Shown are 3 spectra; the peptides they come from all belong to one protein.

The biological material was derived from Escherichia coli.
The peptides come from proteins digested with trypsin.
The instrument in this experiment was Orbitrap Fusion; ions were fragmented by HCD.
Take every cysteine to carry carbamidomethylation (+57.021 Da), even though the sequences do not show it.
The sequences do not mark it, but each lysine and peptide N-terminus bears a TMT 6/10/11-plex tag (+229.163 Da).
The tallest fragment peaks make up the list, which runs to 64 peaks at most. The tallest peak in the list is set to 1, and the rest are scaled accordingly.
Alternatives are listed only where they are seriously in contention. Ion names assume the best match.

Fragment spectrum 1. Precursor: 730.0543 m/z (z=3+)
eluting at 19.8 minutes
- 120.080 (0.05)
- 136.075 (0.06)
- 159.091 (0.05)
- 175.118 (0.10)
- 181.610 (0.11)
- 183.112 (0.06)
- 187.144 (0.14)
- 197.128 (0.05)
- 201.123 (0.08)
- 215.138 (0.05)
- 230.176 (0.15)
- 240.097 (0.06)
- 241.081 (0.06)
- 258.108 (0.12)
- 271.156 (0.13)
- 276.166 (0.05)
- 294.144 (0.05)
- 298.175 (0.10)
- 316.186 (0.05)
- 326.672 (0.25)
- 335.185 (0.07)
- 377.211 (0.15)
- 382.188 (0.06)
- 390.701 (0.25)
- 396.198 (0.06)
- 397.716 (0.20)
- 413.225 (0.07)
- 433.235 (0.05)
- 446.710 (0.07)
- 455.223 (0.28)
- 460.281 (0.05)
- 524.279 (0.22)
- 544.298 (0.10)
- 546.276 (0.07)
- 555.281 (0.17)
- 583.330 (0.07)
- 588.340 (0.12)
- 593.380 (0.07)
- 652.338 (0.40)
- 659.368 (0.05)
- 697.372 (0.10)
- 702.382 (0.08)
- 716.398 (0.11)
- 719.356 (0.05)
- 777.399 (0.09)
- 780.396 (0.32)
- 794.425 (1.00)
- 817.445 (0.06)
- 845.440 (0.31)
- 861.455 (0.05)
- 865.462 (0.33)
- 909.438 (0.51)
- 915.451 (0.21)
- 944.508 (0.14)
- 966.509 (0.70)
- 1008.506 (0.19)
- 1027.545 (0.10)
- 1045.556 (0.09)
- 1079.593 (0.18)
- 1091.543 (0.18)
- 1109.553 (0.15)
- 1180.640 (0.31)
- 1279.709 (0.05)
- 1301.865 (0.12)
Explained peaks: y1 +R (175.118) | y2 +T (276.166) | y3 +H (413.225) | y5 +GL (583.330) | y6 +N (697.372) | y7 +P (794.425) | y7++ (397.716) | y8 +A (865.462) | y8++ (433.235) | y9 +T (966.509) | y10 +I (1079.593) | y11 +T (1180.640) | y12 +V (1279.709) | b3 +M[Oxidation]FQ (652.338) | b4 +Q (780.396) | b5 +E (909.438) | b6 +V (1008.506) | b7 +T (1109.553) | y3-NH3 (396.198) | y7-NH3 (777.399) | b6-CH4SO (944.508) | b7-CH4SO (1045.556) | b7-H2O (1091.543) | internal VT-H2O (183.112) | internal TI-CO (187.144) | internal TI-H2O (197.128) | internal VT (201.123) | internal TI (215.138) | internal QE-H2O (240.097) | internal QE (258.108) | internal TIT-H2O (298.175) | internal TIT (316.186) | Imm-F (120.080)
Best hit: M[Oxidation]FQQEVTITAPNGLHTR (confident)

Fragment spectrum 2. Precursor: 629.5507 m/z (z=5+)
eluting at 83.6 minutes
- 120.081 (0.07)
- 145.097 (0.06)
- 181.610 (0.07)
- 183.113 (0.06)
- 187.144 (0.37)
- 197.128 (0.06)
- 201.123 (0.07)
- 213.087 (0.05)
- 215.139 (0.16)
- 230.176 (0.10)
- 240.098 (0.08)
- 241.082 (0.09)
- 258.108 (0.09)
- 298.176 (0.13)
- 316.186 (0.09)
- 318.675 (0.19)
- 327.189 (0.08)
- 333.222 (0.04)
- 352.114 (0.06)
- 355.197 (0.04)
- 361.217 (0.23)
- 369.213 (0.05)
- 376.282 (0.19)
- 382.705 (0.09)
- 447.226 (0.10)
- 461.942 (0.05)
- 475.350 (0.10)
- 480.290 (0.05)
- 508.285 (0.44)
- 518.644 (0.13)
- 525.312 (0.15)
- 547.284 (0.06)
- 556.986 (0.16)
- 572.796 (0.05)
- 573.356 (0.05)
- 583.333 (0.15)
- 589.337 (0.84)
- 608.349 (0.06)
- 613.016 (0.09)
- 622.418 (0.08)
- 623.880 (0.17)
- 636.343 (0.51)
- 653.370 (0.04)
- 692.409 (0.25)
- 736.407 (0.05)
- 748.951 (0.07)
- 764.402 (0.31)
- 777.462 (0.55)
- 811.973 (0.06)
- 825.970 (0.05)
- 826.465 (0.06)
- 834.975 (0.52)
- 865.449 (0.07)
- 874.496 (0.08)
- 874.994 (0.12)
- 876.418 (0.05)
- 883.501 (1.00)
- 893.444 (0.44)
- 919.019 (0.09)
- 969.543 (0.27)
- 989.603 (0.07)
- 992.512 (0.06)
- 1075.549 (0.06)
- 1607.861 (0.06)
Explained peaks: y1 +K (376.282) | y2 +V (475.350) | y3 +F (622.418) | y7 (989.603) | y8++ +R (573.356) | y9++ +T (623.880) | y10++ +H (692.409) | y10+++ (461.942) | y11++ +L (748.951) | y12++ +G (777.462) | y12+++ (518.644) | y13++ +N[Deamidated] (834.975) | y13+++ (556.986) | y14++ +P (883.501) | y14+++ (589.337) | y15++ +A (919.019) | y15+++ (613.016) | y16++ +T (969.543) | b2 +MF (508.285) | b3 +Q (636.343) | b4 +Q (764.402) | b5 +E (893.444) | b6 +V (992.512) | y13-H2O++ (825.970) | y13-NH3++ (826.465) | y14-H2O++ (874.496) | y14-NH3++ (874.994) | b5-NH3 (876.418) | b7-H2O (1075.549) | a2 (480.290) | a3 (608.349) | a4 (736.407) | a5 (865.449) | internal VT-H2O (183.113) | internal TI-CO (187.144) | internal TI-H2O (197.128) | internal VT (201.123) | internal PN[Deamidated] (213.087) | internal TI (215.139) | internal QE-H2O (240.098) | internal QE (258.108) | internal TIT-H2O (298.176) | internal TIT (316.186) | Imm-F (120.081)
Best hit: MFQQEVTITAPN[Deamidated]GLHTRPAAQFVK (confident)

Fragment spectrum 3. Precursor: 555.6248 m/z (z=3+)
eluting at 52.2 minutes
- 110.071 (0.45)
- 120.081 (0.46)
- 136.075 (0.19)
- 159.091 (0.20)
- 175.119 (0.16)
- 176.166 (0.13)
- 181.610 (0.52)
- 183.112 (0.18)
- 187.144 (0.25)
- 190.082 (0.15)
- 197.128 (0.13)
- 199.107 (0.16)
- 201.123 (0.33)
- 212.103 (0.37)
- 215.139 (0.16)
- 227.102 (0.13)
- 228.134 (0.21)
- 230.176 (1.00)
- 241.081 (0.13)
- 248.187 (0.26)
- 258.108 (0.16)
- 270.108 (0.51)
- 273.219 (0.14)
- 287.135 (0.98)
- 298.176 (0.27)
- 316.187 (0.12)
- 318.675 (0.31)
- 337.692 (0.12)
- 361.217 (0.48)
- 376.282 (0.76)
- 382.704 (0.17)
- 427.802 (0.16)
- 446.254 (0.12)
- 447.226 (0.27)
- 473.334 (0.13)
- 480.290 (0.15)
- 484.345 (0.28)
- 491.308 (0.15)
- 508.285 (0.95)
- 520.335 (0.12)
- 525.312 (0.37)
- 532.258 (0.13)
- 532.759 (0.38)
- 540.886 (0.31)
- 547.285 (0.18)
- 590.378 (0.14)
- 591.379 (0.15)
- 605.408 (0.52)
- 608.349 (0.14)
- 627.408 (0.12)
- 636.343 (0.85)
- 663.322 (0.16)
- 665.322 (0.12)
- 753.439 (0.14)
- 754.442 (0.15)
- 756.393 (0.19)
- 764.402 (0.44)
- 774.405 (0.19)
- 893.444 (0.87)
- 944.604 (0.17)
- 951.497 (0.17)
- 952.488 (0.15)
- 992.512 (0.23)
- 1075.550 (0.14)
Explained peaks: y2 +NG (190.082) | y3 +P (287.135) | b1 +M (361.217) | b2 +F (508.285) | b3 +Q (636.343) | b4 +Q (764.402) | b5 +E (893.444) | b6 +V (992.512) | y3-NH3 (270.108) | b7-H2O (1075.550) | a2 (480.290) | a3 (608.349) | internal TIT-H2O (298.176) | internal TIT (316.187) | Imm-F (120.081)
Best hit: MFQQEVTITAPNG (confident)

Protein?
Phosphocarrier protein HPr (ptsH, P0AA06).

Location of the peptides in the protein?
MFQQEVTITAPNG (1-13), MFQQEVTITAPNGLHTR (1-17), MFQQEVTITAPNGLHTRPAAQFVK (1-24).

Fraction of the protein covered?
They account for 24 of the protein's 85 residues (28%).